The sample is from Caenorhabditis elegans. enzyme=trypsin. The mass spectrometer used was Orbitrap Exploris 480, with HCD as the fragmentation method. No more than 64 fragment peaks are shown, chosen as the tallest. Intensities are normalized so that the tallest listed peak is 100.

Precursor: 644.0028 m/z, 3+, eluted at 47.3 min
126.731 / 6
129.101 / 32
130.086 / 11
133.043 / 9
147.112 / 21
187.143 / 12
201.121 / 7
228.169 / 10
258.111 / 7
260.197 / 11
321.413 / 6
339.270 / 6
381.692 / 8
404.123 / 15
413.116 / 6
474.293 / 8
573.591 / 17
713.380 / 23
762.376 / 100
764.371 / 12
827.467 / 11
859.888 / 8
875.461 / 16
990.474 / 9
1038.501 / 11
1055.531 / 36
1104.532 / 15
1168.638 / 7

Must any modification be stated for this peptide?
Yes, namely carbamidomethylation on C11.

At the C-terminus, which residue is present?
Lysine (K)

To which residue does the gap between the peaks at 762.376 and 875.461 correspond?
Difference 113.085, in line with leucine or isoleucine (L/I) (residue mass 113.084).

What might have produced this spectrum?
VKVEQELNDIC(cam)QDVLK
P(correct): 0.99
Competing matches: none

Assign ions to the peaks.
762.376 is y6+, 1055.531 is b9+, 129.101 is y1-H2O+, 713.380 is b6+, 147.112 is y1+, 875.461 is y7+, 404.123 is C(cam)QD internal, 1104.532 is y9+, 130.086 is y1-NH3+, 260.197 is y2+, 1038.501 is b9-NH3+, 228.169 is b2+, 133.043 is Imm-C(cam), 474.293 is y4+, 381.692 is y6++